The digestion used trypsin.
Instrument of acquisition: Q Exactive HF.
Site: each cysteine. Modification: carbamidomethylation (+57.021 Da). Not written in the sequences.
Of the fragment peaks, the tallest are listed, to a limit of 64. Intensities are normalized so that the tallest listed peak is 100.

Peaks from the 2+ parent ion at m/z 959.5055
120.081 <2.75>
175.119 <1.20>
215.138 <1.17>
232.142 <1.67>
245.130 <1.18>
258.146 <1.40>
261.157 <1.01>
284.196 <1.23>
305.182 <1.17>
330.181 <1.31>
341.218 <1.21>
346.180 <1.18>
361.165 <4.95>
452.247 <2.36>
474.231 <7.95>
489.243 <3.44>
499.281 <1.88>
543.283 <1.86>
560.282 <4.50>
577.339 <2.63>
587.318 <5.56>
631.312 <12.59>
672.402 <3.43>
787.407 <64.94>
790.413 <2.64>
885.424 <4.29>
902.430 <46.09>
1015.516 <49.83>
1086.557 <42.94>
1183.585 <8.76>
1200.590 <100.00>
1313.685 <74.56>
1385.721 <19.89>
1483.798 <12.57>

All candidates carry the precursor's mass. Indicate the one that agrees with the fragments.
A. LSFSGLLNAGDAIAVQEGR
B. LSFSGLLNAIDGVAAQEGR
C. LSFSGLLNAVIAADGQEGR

LSFSGLLNAIDGVAAQEGR, listed as B. A count of matched b and y ions gives 8 for A, 12 for B and 8 for C.

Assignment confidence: 0.99
Assignments: 120.08 immonium F; 175.12 y1; 232.14 y2; 258.15 internal SGL; 284.20 internal GLL; 330.18 b3-H2O; 341.22 internal LLN; 474.23 b5-H2O; 489.24 y4; 560.28 y5; 587.32 b6-H2O; 631.31 y6; 787.41 y8; 885.42 y9-NH3; 902.43 y9; 1015.52 y10; 1086.56 y11; 1183.59 y12-NH3; 1200.59 y12; 1313.69 y13; 1483.80 y15